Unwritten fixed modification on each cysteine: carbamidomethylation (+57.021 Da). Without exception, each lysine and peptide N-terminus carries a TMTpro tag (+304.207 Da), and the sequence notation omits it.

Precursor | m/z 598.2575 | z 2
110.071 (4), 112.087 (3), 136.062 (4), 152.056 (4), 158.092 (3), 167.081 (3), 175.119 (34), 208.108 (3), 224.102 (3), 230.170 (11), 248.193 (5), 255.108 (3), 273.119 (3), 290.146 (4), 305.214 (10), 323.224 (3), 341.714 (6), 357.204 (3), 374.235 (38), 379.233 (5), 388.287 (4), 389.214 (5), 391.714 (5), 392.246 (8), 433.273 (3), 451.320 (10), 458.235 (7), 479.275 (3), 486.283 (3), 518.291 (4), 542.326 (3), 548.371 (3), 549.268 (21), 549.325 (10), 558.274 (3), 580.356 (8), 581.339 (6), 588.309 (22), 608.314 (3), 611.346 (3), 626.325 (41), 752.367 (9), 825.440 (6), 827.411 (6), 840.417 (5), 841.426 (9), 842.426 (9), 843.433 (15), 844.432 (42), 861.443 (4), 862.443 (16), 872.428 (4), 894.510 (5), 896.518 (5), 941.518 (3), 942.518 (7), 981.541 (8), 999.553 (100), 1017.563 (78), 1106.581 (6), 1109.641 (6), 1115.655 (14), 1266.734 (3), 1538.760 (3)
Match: S[Phospho]PAS[Phospho]VDR
Assignment confidence: firm
Calculated mass: 1194.5008 Da
Precursor error: -0.3 ppm
Cleavages seen: 3 of 6
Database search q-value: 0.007
From protein: Serine/arginine-rich splicing factor 5 (Srsf5, O35326)
Protein positions: 247-253
Neutral mass: 1194.500 Da
Order not shown by the fragments: S1-S4
Assignments:
| m/z | ion |
|---|---|
| 626.325 | y6-98 |
| 175.119 | y1 |
| 549.268 | precursor-98^2+ |
| 305.214 | whole tag |
| 458.235 | y4-98 |
| 389.214 | y3 |
| 290.146 | y2 |
| 158.092 | y1-17 |
| 112.087 | imm(R-17) |
| 273.119 | y2-17 |
| 542.326 | b3-98 |

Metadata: Taxon: Mus musculus. The sample: material: chondrocytes; extract: phosphopeptide enriched (Fe-NTA); fraction: 08. Digest: trypsin. Recorded on Orbitrap Fusion Lumos.